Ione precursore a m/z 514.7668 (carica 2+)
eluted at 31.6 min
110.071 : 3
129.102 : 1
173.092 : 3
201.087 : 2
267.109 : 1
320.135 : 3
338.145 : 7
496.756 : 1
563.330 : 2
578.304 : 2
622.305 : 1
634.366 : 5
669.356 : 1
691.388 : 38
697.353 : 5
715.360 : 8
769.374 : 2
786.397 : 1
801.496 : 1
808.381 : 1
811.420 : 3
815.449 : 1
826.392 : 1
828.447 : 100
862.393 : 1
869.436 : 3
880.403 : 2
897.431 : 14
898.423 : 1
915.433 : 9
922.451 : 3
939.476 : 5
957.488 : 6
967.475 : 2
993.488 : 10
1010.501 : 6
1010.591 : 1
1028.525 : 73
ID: AEHGARFQI (prob. 0.99)
Modified residues: none
Formula: C45H69N15O13
Monoisotopic mass: 1027.5199 Da
Intensity explained: 83%
Backbone bonds with an ion: 8 of 8
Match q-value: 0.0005
Protein match: T-cell immunoreceptor with Ig and ITIM domains (TIGIT, Q495A1)
Protein positions: 132-140
Organism: Homo sapiens
Neutral mass: 1027.519 Da
Stretches of unproven order: none
Fragment matches:
110.071	imm. H
173.092	a2
201.087	b2
267.109	int EH
320.135	b3-H2O
338.145	b3
563.330	y4
622.305	b6
634.366	y5
691.388	y6
769.374	b7
811.420	y7-NH3
828.447	y7
869.436	a8
880.403	b8-NH3
897.431	b8
939.476	y8-H2O
957.488	y8
1028.525	precursor

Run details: Taxon: Homo sapiens. Conditions of this sample: strain: C8166; material: T cell line cells; treatment: uninfected; extract: HLA class I-bound peptides (W6/32 immunoprecipitation). A protease was not used on the sample before the peptides were measured. The experiment used Orbitrap Fusion Lumos as its mass spectrometer.